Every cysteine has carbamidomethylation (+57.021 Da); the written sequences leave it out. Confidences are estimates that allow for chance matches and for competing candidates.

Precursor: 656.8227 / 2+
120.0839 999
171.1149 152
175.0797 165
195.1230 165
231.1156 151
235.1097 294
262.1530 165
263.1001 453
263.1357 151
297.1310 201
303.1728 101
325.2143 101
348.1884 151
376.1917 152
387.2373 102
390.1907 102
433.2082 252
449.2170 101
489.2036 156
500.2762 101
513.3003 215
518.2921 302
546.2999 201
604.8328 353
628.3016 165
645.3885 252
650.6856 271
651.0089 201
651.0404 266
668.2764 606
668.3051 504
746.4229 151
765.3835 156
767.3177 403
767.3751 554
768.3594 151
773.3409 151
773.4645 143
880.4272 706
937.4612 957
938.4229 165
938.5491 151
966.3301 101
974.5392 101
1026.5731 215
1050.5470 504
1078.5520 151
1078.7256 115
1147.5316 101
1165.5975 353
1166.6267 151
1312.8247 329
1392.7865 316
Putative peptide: FDLGLVYDQDK
Assignment confidence: 99%
Share of listed intensity explained: 32% | Cleavages seen: 6 of 10 | Measured neutral mass: 1311.631 Da | Residues whose order the peaks leave open: F1-D2, Y7-D8, Q9-K11
Peak annotations: 937.4612 y8, 880.4272 y7, 668.2764 y5, 1050.5470 y9, 263.1001 b2, 235.1097 a2, 433.2082 b4, 546.2999 b5, 376.1917 b3, 348.1884 a3, 390.1907 y3

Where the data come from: Origin (species): Opisthorchis viverrini. The proteins were cleaved with trypsin. Source instrument: TripleTOF 6600.